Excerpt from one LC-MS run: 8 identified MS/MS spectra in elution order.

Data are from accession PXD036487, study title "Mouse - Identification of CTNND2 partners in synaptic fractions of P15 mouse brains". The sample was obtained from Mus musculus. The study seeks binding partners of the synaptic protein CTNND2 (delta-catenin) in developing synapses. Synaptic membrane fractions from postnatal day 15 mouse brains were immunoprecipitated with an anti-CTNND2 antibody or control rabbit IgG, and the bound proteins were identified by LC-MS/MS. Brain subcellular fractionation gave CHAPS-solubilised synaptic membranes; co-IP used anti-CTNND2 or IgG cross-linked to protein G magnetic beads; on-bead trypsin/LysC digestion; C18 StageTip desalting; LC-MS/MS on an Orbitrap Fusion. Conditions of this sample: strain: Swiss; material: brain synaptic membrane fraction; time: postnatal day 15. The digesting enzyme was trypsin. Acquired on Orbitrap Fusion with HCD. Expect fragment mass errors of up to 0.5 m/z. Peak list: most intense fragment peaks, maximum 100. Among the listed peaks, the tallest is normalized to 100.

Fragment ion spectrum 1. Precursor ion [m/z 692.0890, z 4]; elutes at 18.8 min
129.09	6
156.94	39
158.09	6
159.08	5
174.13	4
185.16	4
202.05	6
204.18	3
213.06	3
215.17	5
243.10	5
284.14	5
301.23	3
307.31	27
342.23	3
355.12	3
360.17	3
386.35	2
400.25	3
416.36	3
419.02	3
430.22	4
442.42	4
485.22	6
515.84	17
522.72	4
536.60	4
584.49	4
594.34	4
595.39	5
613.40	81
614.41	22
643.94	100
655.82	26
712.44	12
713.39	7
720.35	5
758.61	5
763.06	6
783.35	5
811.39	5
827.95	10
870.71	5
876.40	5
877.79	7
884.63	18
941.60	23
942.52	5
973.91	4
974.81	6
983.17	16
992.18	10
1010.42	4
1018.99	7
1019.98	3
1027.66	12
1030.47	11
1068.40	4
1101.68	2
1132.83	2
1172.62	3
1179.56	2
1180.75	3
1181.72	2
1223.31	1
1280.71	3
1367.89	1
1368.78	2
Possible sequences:
- NSSAQSTKPEHLSPSSENTAVPPSNAK (90%)
Precursor mass error: +0.2 ppm
Ions assigned: y6 (613.40), y6^2 (307.31), y7 (712.44), b2 (202.05), b4 (360.17), b10 (1030.47), b10^2 (515.84), b12 (1280.71), b18^2 (941.60), b19^2 (992.18), b20^2 (1027.66), y1-H2O (129.09), y6-H2O (595.39), b2-NH3 (185.16), b4-H2O (342.23), b19-H2O^2 (983.17), b19-H2O^3 (655.82), a2 (174.13), y9 or b17^2 (884.63), y6 M+1 (614.41), y7 M+1 (713.39)

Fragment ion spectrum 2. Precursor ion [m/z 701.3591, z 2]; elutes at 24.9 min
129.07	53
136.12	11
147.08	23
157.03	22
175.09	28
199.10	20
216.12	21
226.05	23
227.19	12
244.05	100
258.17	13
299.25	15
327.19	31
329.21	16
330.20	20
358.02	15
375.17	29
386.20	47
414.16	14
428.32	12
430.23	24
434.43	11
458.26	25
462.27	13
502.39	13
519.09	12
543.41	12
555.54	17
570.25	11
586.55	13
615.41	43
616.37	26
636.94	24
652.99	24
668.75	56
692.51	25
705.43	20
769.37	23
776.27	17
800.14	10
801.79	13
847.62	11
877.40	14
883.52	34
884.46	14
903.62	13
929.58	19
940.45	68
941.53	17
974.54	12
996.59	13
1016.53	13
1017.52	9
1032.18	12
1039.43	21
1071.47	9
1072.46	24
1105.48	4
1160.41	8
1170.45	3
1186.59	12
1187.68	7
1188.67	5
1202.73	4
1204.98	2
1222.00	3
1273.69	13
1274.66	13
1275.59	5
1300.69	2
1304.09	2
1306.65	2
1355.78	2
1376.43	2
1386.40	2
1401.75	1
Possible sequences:
- KSFVGPGEVDGPGR (99%)
Precursor mass error: -0.8 ppm
Ions assigned: y1 (175.09), y3 (329.21), y4 (386.20), y9 (883.52), y10 (940.45), y11 (1039.43), y12 (1186.59), y13 (1273.69), b2 (216.12), b4 (462.27), b6 (616.37), b10 (1016.53), b12 (1170.45), y1-H2O (157.03), y8-NH3 (769.37), b2-NH3 (199.10), precursor-H2O^2 (692.51), y10 M+1 (941.53), b10 M+1 (1017.52), y12 M+1 (1187.68)

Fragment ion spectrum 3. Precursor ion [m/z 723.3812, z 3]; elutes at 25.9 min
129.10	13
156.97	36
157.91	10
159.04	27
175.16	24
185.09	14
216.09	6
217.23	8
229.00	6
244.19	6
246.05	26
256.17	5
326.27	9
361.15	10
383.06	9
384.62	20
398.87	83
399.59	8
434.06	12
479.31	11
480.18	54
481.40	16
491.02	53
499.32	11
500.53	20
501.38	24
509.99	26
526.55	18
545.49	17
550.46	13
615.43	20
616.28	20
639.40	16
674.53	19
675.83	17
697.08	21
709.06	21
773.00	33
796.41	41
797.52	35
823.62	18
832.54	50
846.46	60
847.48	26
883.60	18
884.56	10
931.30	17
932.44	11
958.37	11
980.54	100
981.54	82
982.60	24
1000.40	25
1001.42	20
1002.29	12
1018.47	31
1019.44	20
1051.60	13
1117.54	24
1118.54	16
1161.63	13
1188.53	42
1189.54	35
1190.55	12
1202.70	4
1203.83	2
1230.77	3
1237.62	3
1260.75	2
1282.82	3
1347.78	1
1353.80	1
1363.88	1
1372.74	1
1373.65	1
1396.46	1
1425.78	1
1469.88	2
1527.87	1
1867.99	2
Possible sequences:
- VDRETNTDSVAPSPTVVRPK (99%)
Precursor mass error: -0.7 ppm
Ions assigned: y2 (244.19), y4 (499.32), y7 (796.41), y7^2 (398.87), y8 (883.60), y9 (980.54), y9^2 (491.02), y10 (1051.60), y10^2 (526.55), y11^3 (384.62), y12 (1237.62), b8 (931.30), b9 (1018.47), b9^2 (509.99), b10 (1117.54), b11 (1188.53), b13 (1372.74), y1-H2O (129.10), b9-H2O (1000.40), b10-H2O^2 (550.46), y8 M+1 (884.56), b8 M+1 (932.44), b9 M+1 (1019.44), b10 M+1 (1118.54), b11 M+1 (1189.54), b13 M+1 (1373.65)

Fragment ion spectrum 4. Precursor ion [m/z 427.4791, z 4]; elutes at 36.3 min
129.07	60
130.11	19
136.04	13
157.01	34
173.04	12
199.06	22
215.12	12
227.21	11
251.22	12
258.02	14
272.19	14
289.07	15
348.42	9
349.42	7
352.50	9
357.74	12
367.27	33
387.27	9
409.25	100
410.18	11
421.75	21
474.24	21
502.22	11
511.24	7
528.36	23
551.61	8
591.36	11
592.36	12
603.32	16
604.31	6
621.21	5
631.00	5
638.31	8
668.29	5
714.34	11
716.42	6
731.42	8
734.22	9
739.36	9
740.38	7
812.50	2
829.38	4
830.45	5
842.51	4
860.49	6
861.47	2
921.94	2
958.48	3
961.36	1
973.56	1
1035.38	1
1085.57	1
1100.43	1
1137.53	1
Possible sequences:
- IKTFDELEQEAKQK (99%)
Precursor mass error: -0.8 ppm
Ions assigned: y4 (474.24), y5 (603.32), y6 (731.42), y7 (860.49), y8 (973.56), y9^2 (551.61), b6 (734.22), y1-H2O (129.07), y2-NH3 (258.02), y6-NH3 (714.34), y7-H2O (842.51), y7-H2O^2 (421.75), b6-H2O (716.42), b7-H2O (829.38), b7-NH3 (830.45), b8-H2O (958.48), y5 M+1 (604.31), y7 M+1 (861.47)

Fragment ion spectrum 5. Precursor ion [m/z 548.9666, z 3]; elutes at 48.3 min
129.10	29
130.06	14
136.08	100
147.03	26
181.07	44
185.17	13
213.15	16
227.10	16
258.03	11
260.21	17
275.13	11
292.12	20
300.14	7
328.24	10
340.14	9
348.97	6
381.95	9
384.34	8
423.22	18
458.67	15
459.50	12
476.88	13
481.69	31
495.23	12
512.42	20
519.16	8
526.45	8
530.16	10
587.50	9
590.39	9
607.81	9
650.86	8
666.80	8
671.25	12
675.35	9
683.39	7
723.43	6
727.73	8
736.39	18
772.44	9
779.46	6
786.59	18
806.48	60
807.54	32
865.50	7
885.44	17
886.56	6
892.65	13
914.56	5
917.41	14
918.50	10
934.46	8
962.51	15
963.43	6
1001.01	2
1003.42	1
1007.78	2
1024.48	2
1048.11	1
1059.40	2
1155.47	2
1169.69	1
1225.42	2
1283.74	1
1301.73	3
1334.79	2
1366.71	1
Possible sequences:
- TNKPLEPESEFIIK (99%)
Precursor mass error: +0.6 ppm
Ions assigned: y1 (147.03), y2 (260.21), y6 (736.39), y7 (865.50), y8 (962.51), y8^2 (481.69), y11 (1301.73), y13^2 (772.44), b6 (683.39), y1-H2O (129.10), b4-H2O (423.22), b7-H2O^2 (381.95), a5 (526.45), y8 M+1 (963.43)

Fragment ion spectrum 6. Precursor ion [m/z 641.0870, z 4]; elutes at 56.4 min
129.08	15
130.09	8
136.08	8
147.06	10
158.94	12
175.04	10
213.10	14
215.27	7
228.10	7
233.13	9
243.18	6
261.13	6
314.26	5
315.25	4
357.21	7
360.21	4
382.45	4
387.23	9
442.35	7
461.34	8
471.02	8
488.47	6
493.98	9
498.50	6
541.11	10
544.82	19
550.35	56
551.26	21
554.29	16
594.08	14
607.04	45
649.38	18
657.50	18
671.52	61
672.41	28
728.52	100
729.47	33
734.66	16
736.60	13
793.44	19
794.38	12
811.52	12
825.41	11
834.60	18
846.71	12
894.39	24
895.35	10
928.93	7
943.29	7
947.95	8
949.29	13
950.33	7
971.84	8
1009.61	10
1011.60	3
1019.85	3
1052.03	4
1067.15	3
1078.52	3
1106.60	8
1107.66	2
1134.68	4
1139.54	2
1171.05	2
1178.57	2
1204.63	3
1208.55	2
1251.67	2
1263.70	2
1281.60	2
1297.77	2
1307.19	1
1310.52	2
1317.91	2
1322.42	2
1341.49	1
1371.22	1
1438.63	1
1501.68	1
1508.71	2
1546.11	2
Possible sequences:
- REEVRGTSALLENPDTGSVYVLR (99%)
Precursor mass error: -2.2 ppm
Ions assigned: y1 (175.04), y3 (387.23), y4 (550.35), y5 (649.38), y6 (736.60), y7 (793.44), y8 (894.39), y9 (1009.61), y10 (1106.60), y10^2 (554.29), b9^2 (493.98), b11^2 (607.04), b12^2 (671.52), b13^2 (728.52), b15^2 (834.60), b15-H2O^2 (825.41), b18-H2O^2 (947.95), a1 (129.08), imm. Y (136.08), y4 M+1 (551.26), y7 M+1 (794.38), y8 M+1 (895.35), y10 M+1 (1107.66)

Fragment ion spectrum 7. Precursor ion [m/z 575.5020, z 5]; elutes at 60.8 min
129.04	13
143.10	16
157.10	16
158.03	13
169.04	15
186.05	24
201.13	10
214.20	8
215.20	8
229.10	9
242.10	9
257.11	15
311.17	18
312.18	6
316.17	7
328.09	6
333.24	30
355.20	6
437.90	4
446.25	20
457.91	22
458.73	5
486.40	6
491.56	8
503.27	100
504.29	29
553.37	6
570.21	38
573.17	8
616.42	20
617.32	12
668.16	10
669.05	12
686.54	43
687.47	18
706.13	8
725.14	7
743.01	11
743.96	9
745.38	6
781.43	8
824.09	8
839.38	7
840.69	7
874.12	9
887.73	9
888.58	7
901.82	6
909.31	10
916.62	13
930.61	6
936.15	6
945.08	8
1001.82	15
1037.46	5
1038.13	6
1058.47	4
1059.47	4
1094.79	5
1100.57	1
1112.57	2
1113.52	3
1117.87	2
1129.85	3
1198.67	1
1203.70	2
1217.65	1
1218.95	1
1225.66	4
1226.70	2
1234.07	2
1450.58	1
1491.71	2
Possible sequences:
- ANAVDQSHLHDSSQKGVIDLAALGITGR (99%)
Precursor mass error: -1.9 ppm
Ions assigned: y3 (333.24), y4 (446.25), y5 (503.27), y6 (616.42), y7 (687.47), y12 (1198.67), y21^2 (1094.79), b2 (186.05), b3 (257.11), b3^2 (129.04), b19^2 (1001.82), b20^2 (1058.47), y1-H2O (157.10), y2-H2O (214.20), y3-NH3 (316.17), b2-NH3 (169.04), a3 (229.10), y5 M+1 (504.29)

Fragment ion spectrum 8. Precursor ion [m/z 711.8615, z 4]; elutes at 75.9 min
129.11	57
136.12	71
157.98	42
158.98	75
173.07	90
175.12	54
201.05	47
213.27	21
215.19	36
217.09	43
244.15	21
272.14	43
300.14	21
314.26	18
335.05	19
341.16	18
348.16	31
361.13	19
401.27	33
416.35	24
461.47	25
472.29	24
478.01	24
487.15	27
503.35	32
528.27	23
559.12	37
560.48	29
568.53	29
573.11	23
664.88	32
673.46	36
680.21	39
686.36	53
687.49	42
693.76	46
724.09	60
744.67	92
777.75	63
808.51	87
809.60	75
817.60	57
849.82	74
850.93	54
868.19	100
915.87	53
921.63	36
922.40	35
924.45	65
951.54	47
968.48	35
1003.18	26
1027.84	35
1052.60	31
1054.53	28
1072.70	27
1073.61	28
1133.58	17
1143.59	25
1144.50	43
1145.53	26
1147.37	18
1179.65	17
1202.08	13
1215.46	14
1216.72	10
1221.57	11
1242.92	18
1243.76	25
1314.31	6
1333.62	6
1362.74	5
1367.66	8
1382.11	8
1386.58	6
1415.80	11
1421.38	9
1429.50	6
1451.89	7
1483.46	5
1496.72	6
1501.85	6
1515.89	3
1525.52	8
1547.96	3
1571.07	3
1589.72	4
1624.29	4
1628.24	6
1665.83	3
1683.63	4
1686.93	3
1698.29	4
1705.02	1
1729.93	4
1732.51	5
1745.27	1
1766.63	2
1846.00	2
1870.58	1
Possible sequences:
- TLGEAANFSNGPAASAPAYSVQAVGAPGLR (90%)
Precursor mass error: -1.2 ppm
Ions assigned: y1 (175.12), y3^2 (173.07), y7^2 (335.05), y9 (868.19), y11 (1054.53), y11^2 (528.27), b2 (215.19), b3 (272.14), b4 (401.27), b5 (472.29), b26^2 (1202.08), y14-H2O (1367.66), a3 (244.15), imm. Y (136.12)